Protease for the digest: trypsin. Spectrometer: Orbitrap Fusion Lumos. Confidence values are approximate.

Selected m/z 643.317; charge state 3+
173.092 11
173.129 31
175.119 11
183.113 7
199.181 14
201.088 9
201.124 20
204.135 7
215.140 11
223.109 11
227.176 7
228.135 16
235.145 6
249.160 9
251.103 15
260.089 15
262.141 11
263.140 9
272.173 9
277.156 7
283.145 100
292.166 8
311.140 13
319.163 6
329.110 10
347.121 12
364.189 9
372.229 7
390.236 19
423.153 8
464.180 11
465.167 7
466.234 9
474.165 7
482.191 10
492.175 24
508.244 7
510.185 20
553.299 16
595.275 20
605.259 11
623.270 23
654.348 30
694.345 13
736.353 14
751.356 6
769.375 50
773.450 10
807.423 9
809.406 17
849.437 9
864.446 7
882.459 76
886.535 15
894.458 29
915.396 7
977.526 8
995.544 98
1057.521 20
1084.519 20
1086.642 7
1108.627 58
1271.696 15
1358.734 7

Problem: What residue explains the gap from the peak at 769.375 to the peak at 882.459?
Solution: The gap comes to 113.084. The residue that fits is leucine or isoleucine (L/I), residue mass 113.084.

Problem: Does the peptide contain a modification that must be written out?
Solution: Yes (deamidation on N11).

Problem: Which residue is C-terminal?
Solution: That is lysine (K).

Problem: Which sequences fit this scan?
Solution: {"FYSGDSYIILN(+0.98)TYKDK": 0.99}

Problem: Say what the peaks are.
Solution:
y2	262.141
y3	390.236
y4	553.299
y4 2+	277.156
y5	654.348
y6	769.375
y7	882.459
y8	995.544
y9	1108.627
y10	1271.696
y11	1358.734
y14 2+	809.406
b2	311.140
y3-H2O	372.229
y5-NH3 2+	319.163
y7-H2O	864.446
y8-H2O	977.526
b8-H2O	915.396
a2	283.145
int II-CO	199.181
int YS-CO	223.109
int II	227.176
int YS	251.103
int SGD	260.089
int YK	292.166
int SGDS	347.121
int SYI	364.189
int YSGD	423.153
int N(+0.98)TYK	508.244